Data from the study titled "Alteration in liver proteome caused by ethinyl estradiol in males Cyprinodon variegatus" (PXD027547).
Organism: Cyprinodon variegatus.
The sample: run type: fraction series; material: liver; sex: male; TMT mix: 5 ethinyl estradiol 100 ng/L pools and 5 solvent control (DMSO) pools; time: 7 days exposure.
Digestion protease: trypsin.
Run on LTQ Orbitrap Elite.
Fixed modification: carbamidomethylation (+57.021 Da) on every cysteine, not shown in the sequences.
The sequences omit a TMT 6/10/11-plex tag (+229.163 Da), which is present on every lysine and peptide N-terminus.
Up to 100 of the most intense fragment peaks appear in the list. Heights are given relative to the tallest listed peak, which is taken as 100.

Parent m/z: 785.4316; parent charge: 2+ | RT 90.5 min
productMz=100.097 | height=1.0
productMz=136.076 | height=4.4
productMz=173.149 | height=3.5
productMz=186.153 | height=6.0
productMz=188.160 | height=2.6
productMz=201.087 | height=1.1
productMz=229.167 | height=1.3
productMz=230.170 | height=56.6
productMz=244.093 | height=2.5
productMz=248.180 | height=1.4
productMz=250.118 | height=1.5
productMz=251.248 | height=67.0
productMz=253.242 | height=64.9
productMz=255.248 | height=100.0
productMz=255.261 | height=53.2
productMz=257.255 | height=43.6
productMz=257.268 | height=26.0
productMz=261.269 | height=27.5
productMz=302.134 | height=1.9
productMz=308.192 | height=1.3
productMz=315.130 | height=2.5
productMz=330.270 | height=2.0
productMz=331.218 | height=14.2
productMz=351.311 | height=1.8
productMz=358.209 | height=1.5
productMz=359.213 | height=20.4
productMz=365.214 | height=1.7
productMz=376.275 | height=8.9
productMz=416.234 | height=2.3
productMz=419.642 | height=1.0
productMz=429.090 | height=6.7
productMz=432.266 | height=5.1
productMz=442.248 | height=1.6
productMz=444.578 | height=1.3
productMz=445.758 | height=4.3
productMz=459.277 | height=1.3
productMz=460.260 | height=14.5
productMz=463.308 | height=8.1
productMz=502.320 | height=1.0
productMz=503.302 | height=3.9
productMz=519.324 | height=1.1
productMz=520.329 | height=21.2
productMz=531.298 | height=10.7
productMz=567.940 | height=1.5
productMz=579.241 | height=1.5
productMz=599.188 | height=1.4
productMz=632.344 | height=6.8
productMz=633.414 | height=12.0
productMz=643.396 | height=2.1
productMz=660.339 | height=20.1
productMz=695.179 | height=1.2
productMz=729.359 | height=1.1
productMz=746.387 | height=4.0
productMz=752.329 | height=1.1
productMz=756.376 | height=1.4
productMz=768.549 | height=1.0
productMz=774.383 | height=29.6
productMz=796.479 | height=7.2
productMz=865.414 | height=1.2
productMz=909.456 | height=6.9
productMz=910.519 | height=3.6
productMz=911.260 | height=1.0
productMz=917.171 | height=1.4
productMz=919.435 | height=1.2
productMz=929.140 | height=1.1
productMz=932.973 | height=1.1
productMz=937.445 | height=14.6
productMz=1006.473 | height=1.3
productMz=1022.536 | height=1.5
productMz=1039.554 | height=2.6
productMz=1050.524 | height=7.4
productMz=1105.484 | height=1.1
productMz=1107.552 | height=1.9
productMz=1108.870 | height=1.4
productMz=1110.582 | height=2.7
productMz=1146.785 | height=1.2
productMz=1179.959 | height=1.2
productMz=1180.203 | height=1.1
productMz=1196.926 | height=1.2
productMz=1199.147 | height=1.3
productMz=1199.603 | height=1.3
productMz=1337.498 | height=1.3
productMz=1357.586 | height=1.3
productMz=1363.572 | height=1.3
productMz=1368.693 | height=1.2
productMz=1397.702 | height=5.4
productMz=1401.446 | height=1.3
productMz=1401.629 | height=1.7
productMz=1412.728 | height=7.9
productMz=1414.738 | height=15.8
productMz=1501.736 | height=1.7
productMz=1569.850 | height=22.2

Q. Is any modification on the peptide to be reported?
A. No modification to report.

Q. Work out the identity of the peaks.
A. 376.275: y1 +K, 463.308: y2 +S, 520.329: y3 +G, 633.414: y4 +L, 796.479: y5 +Y, 910.519: y6 +N, 1039.554: y7 +E, 359.213: b1 +E, 460.260: b2 +T, 531.298: b3 +A, 660.339: b4 +E, 774.383: b5 +N, 937.445: b6 +Y, 1050.524: b7 +L, 1107.552: b8 +G, 502.320: y3-H2O, 1022.536: y7-NH3, 442.248: b2-H2O, 756.376: b5-H2O, 919.435: b6-H2O, 331.218: a1, 432.266: a2, 503.302: a3, 632.344: a4, 746.387: a5, 909.456: a6, 1569.850: precursor, 302.134: TAE internal, 315.130: AEN internal, 136.076: imm Y, 230.170: tag ion

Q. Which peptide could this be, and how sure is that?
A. ETAENYLGSK
Estimated confidence: 0.99

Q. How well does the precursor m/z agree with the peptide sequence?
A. m/z calculated: 785.4299. Resulting error: +2.2 ppm.